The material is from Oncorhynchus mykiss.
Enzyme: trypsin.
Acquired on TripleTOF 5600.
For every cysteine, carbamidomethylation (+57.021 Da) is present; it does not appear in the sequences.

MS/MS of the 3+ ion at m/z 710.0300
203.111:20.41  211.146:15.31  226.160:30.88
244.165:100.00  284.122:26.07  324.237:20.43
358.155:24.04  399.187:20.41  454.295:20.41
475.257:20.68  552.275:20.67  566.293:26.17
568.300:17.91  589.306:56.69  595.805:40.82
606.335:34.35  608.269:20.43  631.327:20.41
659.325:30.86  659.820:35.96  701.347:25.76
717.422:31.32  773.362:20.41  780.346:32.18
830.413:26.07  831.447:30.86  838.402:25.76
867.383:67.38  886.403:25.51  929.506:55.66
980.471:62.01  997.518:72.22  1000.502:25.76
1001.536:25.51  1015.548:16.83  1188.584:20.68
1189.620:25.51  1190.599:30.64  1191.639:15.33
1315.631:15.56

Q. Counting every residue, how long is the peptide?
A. Number of residues: 19.

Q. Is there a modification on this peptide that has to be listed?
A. No.

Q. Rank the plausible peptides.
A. IFRGDKPADMGEVEEPLPK
Probability: 99%

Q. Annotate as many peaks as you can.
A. 244.17 [y2+], 997.52 [y9+], 589.31 [b5+], 659.33 [b12++], 566.29 [b10++], 284.12 [PAD internal], 1000.50 [b9+], 886.40 [b16++], 1188.58 [b11+], 454.30 [y4+], 773.36 [b14++]

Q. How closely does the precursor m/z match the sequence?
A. Calc. m/z 710.0296, error +0.5 ppm.

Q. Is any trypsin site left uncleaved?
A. 1: after R3.

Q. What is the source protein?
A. Membrane-associated progesterone receptor component 1 (PGMRC1, Q8AY40), residues 38 to 56.